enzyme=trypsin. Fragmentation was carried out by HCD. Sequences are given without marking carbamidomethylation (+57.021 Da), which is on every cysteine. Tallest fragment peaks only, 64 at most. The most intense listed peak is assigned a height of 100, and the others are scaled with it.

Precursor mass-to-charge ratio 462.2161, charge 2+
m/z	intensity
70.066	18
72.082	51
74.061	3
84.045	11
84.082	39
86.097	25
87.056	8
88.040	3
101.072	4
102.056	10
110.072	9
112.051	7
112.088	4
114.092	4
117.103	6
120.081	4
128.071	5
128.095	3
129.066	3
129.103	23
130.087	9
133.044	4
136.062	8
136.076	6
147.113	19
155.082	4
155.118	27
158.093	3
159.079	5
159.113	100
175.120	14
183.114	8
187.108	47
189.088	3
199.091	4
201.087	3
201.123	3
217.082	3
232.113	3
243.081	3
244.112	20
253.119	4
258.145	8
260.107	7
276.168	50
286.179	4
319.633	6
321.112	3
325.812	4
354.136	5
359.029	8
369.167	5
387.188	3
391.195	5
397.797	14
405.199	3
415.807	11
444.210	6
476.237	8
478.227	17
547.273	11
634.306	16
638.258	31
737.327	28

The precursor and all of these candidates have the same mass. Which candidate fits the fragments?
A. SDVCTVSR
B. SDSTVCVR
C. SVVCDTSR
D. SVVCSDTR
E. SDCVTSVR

(D)

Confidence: almost certain, 99%
Identified fragments: 159.113 a2 | 72.082 imm V | 276.168 y2 | 187.108 b2 | 638.258 y5 | 737.327 y6 | 478.227 y4 | 175.120 y1 | 260.107 internal VC | 319.633 y5^2 | 391.195 y3 | 369.167 y6^2 | 112.088 imm R-NH3 | 133.044 imm C(cam) | 286.179 b3 | 88.040 imm D | 158.093 y1-NH3 | 217.082 internal DT | 189.088 internal DT-CO | 232.113 internal VC-CO | 74.061 imm T